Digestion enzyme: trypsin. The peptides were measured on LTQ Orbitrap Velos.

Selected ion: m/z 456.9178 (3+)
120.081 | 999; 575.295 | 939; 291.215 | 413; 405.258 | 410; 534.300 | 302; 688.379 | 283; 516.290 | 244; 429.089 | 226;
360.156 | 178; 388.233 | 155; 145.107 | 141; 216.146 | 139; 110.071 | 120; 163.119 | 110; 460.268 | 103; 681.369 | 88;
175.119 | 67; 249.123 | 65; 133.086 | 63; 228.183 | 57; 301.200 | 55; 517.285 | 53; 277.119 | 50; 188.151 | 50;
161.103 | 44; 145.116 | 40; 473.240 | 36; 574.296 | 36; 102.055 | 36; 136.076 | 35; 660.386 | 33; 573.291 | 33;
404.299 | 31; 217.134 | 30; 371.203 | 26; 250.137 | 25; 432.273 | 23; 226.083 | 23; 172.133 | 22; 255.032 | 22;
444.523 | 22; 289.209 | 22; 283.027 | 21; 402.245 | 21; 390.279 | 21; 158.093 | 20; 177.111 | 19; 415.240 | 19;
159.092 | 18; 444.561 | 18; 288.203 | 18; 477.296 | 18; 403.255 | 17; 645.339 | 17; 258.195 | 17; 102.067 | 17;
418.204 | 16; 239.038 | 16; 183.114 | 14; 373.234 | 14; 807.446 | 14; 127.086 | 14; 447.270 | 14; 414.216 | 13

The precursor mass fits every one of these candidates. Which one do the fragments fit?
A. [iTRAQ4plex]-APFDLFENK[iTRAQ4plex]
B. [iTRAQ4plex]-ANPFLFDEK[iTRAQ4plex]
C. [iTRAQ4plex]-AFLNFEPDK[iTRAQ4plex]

A

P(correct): 99%
Assigned peaks: y1 291.215 | y2 405.258 | y3 534.300 | y4 681.369 | b1 216.146 | b3 460.268 | b4 575.295 | b5 688.379 | y2-17 388.233 | y3-18 516.290 | a1 188.151 | a3 432.273 | a5 660.386 | internal FE-28 249.123 | internal FE 277.119 | internal PFD 360.156 | internal PFDL 473.240 | Imm-E 102.055 | Imm-F 120.081